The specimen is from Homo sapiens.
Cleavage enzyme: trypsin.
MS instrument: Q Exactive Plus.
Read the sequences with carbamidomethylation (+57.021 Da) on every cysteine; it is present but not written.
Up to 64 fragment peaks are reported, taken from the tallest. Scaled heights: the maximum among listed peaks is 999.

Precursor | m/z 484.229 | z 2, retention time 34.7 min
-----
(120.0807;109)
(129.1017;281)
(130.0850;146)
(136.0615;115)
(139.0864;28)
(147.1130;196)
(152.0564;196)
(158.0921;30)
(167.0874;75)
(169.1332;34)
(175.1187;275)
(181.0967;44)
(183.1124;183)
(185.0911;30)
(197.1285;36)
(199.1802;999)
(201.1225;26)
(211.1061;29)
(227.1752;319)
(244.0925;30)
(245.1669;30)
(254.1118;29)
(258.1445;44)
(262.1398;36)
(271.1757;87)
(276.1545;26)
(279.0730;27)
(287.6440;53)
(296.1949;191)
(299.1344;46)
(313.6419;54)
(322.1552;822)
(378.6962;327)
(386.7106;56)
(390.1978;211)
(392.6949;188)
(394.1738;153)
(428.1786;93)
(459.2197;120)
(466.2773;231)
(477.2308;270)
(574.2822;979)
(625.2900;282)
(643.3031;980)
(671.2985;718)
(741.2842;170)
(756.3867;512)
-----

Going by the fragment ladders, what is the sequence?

With m/z 484.229 and charge 2+, the precursor has a neutral mass of 966.443 Da.

y ladder, starting at 19.018 for water plus a proton, read from the C-terminus:
y1 147.1130: +128.0952 = K
y2 276.1545: +129.0415 = E
y3 390.1978: +114.0433 = N
y4 477.2308: +87.0330 = S
y5 574.2822: +97.0514 = P
y6 741.2842: +167.0020 = S(+79.97)
From the final y ion to the whole peptide (MH+): 226.17 = a mass that would fit L/I + L/I

b series | from N-terminus | start H+ (1.007):
b2 227.1752: +226.1679 = a mass that would fit L/I + L/I
b3 394.1738: +166.9986 = S(+79.97)

So far the sequence reads {226.1679}S[Phospho]PSNEK, with masses in place of the unread parts.

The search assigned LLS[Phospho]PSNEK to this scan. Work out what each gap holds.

226.1679 = LL (calculated 226.168)
Total: 966.442 Da calculated, 966.443 Da from the precursor.

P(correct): 0.99
Labelled peaks:
- y1-H2O, 129.10
- y1-NH3, 130.09
- y1, 147.11
- int(PS), 185.09
- a2, 199.18
- b2, 227.18
- int(NE), 244.09
- y2-H2O, 258.14
- y2, 276.15
- y5²⁺, 287.64
- b3-H3PO4, 296.19
- int(PSN), 299.13
- y6-H3PO4²⁺, 322.16
- y7-H3PO4²⁺, 378.70
- y3, 390.20
- b3, 394.17
- int(PSNE), 428.18
- y4-H2O, 459.22
- y4, 477.23
- y5, 574.28
- y6-H3PO4, 643.30
- y6, 741.28
- y7-H3PO4, 756.39